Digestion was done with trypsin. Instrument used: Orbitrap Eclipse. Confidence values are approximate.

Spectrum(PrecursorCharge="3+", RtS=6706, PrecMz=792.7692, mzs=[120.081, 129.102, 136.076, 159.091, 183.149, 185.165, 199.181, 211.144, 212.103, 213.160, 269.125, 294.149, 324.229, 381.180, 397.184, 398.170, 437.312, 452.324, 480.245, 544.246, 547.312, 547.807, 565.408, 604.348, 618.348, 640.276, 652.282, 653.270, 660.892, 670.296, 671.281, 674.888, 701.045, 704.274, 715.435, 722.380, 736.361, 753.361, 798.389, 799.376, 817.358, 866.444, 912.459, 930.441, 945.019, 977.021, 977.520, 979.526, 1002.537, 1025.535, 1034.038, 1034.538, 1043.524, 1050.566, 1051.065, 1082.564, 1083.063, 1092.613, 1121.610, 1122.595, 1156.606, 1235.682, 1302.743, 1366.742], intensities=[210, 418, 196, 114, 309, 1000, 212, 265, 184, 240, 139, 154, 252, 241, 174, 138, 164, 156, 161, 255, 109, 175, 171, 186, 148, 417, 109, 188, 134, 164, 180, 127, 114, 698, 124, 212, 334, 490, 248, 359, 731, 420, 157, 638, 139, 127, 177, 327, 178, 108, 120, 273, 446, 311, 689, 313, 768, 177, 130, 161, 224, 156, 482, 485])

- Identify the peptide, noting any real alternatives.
  1. VLPNGQSWKPLLLLLC[+57.0215]YSM[+15.9949]K: 0.99

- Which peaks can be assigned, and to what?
  y1-H2O	129.102
imm. Y	136.076
imm. W	159.091
a2	185.165
b2	213.160
int. PNG	269.125
y2	294.149
int. PLL	324.229
y3	381.180
int. PNGQ	397.184
int. PLLL	437.312
int. KPLL	452.324
y4-CH4SO	480.245
y4	544.246
y5-CH4SO	640.276
int. PNGQSW	670.296
y5	704.274
y6-CH4SO	753.361
y6	817.358
y7-CH4SO	866.444
y7	930.441
y16-CH4SO^2+	945.019
y16^2+	977.021
y16^2+ M+1	977.520
y8-CH4SO	979.526
y17^2+	1034.038
y17^2+ M+1	1034.538
y8	1043.524
y18-CH4SO^2+	1050.566
y18-CH4SO^2+ M+1	1051.065
y18^2+	1082.564
y18^2+ M+1	1083.063
y9-CH4SO	1092.613
y9	1156.606
y11-CH4SO	1302.743
y11	1366.742

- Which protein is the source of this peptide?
  Chloroplast protein import component Toc159 (Q9LKR1, Pisum sativum), residues 1022 to 1041; number of other genes with the same peptide: 3.

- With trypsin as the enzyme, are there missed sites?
  No.

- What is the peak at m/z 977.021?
  The peak at m/z 977.021 is the ion y16^2+, which here means the last 16 residues (GQSWKPLLLLLCYSMK), charge 2+.